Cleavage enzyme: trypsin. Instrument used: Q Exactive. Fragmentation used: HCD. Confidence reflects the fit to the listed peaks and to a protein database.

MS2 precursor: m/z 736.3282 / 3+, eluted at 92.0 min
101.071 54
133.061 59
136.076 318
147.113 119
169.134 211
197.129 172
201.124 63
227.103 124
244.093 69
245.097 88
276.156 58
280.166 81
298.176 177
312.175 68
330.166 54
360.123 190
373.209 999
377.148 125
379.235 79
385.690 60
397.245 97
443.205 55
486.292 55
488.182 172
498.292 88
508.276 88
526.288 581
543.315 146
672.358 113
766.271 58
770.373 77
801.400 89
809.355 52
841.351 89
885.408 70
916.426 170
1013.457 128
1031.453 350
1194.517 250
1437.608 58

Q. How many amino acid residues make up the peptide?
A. 19 amino acid residues.

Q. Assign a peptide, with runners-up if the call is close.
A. PVTVEPM[Oxidation]DQYDDEEGLPEK (0.99)

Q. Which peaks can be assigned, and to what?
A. 101.071 [imm Q], 136.076 [imm Y], 147.113 [y1], 169.134 [a2], 197.129 [b2], 201.124 [internal-VT], 227.103 [internal-EP], 244.093 [internal-DQ], 245.097 [internal-PM[Oxidation]], 276.156 [y2], 280.166 [b3-H2O], 298.176 [b3], 330.166 [internal-TVE], 360.123 [internal-PM[Oxidation]D], 373.209 [y3], 379.235 [b4-H2O], 397.245 [b4], 486.292 [y4], 488.182 [internal-PM[Oxidation]DQ], 498.292 [a5], 508.276 [b5-H2O], 526.288 [b5], 543.315 [y5], 672.358 [y6], 766.271 [internal-PM[Oxidation]DQYD], 770.373 [b7], 801.400 [y7], 809.355 [y14-CH4SO²⁺], 841.351 [y14²⁺], 885.408 [b8], 916.426 [y8], 1013.457 [b9], 1031.453 [y9], 1194.517 [y10], 1437.608 [y12]